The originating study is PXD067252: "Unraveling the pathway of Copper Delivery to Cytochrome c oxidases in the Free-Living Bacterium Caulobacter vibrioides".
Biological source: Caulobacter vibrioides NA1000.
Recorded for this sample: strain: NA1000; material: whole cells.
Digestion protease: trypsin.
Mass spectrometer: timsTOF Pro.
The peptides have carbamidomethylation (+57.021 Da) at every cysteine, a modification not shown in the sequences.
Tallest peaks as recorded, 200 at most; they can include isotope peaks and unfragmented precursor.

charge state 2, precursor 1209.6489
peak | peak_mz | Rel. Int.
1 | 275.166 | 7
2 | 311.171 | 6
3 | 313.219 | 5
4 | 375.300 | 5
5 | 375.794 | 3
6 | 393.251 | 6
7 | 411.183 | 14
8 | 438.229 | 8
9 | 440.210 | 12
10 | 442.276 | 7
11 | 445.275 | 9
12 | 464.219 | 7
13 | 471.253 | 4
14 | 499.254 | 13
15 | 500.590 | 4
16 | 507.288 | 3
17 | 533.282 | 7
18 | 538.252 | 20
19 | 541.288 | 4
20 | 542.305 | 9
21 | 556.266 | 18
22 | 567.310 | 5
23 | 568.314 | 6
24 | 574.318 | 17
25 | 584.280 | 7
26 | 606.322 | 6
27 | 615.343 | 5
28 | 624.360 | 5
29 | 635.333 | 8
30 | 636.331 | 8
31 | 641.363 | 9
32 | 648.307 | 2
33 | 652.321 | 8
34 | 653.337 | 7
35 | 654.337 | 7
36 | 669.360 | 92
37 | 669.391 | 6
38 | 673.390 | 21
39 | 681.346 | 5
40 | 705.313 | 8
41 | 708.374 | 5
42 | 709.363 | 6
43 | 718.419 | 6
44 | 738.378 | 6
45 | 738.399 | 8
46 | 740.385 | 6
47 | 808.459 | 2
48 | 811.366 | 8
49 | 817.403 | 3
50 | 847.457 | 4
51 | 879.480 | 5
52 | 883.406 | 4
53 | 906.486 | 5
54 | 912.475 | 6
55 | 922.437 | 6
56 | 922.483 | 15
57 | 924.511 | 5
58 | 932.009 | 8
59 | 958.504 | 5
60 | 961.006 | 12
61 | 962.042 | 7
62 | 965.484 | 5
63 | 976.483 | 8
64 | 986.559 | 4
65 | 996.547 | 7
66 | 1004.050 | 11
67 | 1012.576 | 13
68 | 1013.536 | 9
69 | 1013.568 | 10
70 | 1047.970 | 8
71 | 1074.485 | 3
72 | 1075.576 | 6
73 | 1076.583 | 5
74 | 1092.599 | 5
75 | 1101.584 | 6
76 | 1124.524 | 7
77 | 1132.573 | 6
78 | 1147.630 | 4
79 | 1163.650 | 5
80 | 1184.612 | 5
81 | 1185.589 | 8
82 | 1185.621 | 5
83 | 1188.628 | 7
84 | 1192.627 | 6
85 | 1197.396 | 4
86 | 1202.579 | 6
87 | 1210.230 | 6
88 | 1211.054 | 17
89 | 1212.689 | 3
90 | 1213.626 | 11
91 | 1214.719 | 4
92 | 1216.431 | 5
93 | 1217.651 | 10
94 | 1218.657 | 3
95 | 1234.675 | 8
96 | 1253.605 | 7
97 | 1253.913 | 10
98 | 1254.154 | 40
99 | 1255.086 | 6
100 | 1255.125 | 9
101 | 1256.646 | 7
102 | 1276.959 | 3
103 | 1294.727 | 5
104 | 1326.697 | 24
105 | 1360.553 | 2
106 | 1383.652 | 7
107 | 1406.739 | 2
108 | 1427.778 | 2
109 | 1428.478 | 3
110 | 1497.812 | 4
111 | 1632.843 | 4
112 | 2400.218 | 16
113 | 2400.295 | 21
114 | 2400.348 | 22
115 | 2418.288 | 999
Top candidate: QGLEAGIGPVAVAAGDPEIVEAVQK
Reliability: good
Mods: none
Monoisotopic mass: 2417.2802 Da
Precursor error: +1.3 ppm
Explained intensity: 69%
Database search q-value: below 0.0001
From protein: 3-deoxy-manno-octulosonate cytidylyltransferase (CCNA_03029, A0A0H3CB80)
Residues: 36-60
Fragment assignments:
- 2418.288: precursor
- 669.360: b7
- 1326.697: y13
- 673.390: y6
- 538.252: b6-H2O
- 556.266: b6
- 574.318: y5
- 922.483: b10
- 411.183: b4-NH3
- 499.254: b5
- 1012.576: y9
- 1217.651: b14-NH3
- 445.275: y4
- 641.363: a7
- 932.009: y19^2
- 1234.675: b14
- 652.321: b7-NH3
- 740.385: y15-NH3^2
- 1075.576: b12-NH3
- 709.363: b8-NH3
- 1163.650: b13
- 1092.599: b12
- 708.374: b8-H2O
- 1076.583: b12-NH3+i
- 1184.612: y11
- 1185.621: y11+i
- 1632.843: b18
- 1218.657: b14-NH3+i
- 1406.739: b16